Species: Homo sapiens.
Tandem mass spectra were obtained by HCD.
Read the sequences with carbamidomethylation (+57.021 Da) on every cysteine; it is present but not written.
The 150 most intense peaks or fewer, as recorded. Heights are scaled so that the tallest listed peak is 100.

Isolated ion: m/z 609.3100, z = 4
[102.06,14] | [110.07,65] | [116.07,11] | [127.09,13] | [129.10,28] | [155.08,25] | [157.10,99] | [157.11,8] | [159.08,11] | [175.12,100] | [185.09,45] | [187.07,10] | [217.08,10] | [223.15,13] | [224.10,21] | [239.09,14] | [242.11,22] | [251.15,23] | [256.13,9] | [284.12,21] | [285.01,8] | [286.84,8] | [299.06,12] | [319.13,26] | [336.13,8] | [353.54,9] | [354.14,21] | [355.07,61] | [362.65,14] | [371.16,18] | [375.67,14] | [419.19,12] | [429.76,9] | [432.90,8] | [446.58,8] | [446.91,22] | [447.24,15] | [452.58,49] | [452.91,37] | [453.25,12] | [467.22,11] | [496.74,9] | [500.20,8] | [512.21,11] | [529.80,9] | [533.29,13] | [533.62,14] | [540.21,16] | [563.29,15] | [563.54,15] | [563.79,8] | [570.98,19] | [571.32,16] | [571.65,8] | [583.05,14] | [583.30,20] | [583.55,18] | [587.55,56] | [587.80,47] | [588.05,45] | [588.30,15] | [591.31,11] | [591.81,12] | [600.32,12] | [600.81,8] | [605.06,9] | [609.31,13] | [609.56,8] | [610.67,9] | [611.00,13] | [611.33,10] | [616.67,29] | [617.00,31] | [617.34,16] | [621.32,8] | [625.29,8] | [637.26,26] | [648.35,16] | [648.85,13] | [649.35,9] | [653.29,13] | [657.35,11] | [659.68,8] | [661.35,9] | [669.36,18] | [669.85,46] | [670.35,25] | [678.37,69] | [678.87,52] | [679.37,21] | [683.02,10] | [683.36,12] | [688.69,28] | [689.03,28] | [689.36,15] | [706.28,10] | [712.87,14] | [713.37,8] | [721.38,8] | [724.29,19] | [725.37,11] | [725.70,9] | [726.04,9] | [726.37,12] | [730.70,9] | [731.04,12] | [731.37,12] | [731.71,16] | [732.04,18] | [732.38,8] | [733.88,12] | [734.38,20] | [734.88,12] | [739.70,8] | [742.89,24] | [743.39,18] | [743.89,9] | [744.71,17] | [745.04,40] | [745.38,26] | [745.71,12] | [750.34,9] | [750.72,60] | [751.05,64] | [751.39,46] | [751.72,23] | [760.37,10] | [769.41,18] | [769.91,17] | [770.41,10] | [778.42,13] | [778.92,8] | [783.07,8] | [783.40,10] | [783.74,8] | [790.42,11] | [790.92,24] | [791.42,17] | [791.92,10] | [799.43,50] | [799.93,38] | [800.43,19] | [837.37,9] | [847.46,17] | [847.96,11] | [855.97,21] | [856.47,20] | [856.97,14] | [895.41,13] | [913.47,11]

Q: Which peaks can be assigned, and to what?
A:
y1 +R: 175.12
y6 2+: 429.76
y6 3+: 286.84
y8 2+ +AE: 529.80
y8 3+: 353.54
y11 2+ +PAE: 678.37
y11 3+: 452.58
y12 2+ +E: 742.89
y13 2+ +L: 799.43
y13 3+: 533.29
y14 2+ +L: 855.97
y14 3+: 570.98
y15 3+ +H: 616.67
y16 3+ +E: 659.68
y17 3+ +S: 688.69
y19 3+ +GE: 750.72
y19 4+: 563.29
y20 3+ +P: 783.07
y20 4+: 587.55
b2 +SP: 185.09
b3 +G: 242.11
b4 +E: 371.16
b7 +SEH: 724.29
b7 2+: 362.65
b8 +L: 837.37
b8 2+: 419.19
y1-H2O: 157.11
y10-NH3 2+: 621.32
y11-H2O 2+: 669.36
y11-NH3 2+: 669.85
y12-H2O 2+: 733.88
y12-NH3 2+: 734.38
y13-H2O 2+: 790.42
y13-NH3 2+: 790.92
y14-NH3 2+: 847.46
b3-H2O: 224.10
b7-H2O: 706.28
a2: 157.10
parent-NH3 4+: 605.06
parent 4+: 609.31
int PG-CO: 127.09
int PG: 155.08
int GE-CO: 159.08
int GE: 187.07
int ES: 217.08
int HL-CO: 223.15
int HL: 251.15
int PGE: 284.12
int SEH-H2O: 336.13
int SEH: 354.14
int SEHL: 467.22
int PGESE: 500.20
int PGESEH: 637.26
imm(E): 102.06
imm(H): 110.07
y11 3+ iso1: 452.91
y11 3+ iso2: 453.25
y13 3+ iso1: 533.62
y19 4+ iso1: 563.54
y19 4+ iso2: 563.79
y14 3+ iso1: 571.32
y14 3+ iso2: 571.65
y20 4+ iso1: 587.80
y20 4+ iso2: 588.05
y20 4+ iso3: 588.30
parent 4+ iso1: 609.56
y15 3+ iso1: 617.00
y15 3+ iso2: 617.34
y11-NH3 2+ iso1: 670.35
y11 2+ iso1: 678.87
y11 2+ iso2: 679.37
y17 3+ iso1: 689.03
y17 3+ iso2: 689.36
y12-NH3 2+ iso1: 734.88
y12 2+ iso1: 743.39
y12 2+ iso2: 743.89
y19 3+ iso1: 751.05
y19 3+ iso2: 751.39
y19 3+ iso3: 751.72
y20 3+ iso1: 783.40
y20 3+ iso2: 783.74
y13-NH3 2+ iso1: 791.42
y13-NH3 2+ iso2: 791.92
y13 2+ iso1: 799.93
y13 2+ iso2: 800.43
y14-NH3 2+ iso1: 847.96
y14 2+ iso1: 856.47
y14 2+ iso2: 856.97

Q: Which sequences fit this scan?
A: SPGESEHLLEPAEAERSQRRR
How sure: almost certain